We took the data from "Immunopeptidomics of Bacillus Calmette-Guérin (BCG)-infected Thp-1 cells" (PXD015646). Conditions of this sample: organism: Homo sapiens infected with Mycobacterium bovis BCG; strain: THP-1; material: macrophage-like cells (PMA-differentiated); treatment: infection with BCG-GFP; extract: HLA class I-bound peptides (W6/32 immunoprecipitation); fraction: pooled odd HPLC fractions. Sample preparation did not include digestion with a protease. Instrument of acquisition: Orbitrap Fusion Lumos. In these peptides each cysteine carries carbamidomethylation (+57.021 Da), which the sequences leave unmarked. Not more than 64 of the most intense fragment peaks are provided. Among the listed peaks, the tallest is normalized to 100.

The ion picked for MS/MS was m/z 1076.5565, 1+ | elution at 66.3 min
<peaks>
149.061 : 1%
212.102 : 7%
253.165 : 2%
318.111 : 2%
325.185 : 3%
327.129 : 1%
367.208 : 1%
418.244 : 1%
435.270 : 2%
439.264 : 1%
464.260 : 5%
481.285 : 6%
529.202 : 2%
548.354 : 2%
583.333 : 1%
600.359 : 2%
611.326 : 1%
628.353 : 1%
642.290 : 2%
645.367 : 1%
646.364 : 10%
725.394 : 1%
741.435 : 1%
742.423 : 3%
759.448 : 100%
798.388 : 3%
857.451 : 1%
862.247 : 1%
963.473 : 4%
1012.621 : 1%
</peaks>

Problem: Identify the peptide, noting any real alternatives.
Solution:
  MADPNIRFL [almost certain]

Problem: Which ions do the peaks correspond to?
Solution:
435.270 y3
548.354 y4
759.448 y6
318.111 b3
529.202 b5
642.290 b6
798.388 b7
645.367 y5-NH3
742.423 y6-NH3
857.451 y7-NH3
212.102 internal PN
325.185 internal PNI
327.129 internal DPN
481.285 internal PNIR
628.353 internal PNIRF

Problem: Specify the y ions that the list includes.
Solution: y3, y4 and y6.

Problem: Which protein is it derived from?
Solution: Stimulator of interferon genes protein (STING1, Q86WV6, Homo sapiens), residues 214 to 222.

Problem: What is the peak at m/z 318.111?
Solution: It is b3 at m/z 318.111: the first 3 residues (MAD), charge 1+.

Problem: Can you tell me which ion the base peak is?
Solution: m/z 759.448 is due to y6, that is, the last 6 residues (PNIRFL), charge 1+.